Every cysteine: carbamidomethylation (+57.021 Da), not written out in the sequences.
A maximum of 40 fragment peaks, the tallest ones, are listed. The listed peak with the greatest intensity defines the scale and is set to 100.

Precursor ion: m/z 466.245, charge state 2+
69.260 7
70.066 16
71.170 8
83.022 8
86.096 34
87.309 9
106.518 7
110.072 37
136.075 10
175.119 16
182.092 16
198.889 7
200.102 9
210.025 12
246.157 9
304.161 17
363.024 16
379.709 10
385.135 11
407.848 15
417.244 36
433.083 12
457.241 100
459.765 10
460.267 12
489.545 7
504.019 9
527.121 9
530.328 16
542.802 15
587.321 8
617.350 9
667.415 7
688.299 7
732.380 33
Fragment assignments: prec-H2O^2 at 457.241 | y3 at 417.244 | imm(L/I) at 86.096 | y6 at 732.380 | y2 at 304.161 | y1 at 175.119 | b2-H2O at 182.092 | y4 at 530.328 | b4-NH3 at 385.135 | b2 at 200.102 | y5 at 617.350
Match: QADSLIER (confidence 99%)
PTMs: none | Elemental formula: C38H66N12O15 | Calculated monoisotopic mass: 930.4771 Da | Explained intensity: 52% | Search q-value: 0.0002 | Protein: Bacterioferritin BfrB (bfrB, P73287) | Position in protein: 54-61 | Residues whose order the peaks leave open: Q1-A2

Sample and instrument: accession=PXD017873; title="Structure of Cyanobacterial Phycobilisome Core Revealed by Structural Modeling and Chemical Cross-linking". The sample was prepared from Synechocystis sp. PCC 6803 substr. GT-S. The study aims to model the structure of the cyanobacterial phycobilisome core and its coupling to the photosystems. Isolated phycobilisome core preparations were cross-linked with an isotope-coded cross-linker, and the cross-links were identified by mass spectrometry. The cross-link restraints were combined with homology modeling. Recorded for this sample: treatment: BS3 chemical cross-linking. Peptides were generated by digestion with trypsin. The measurements were made on Q Exactive HF.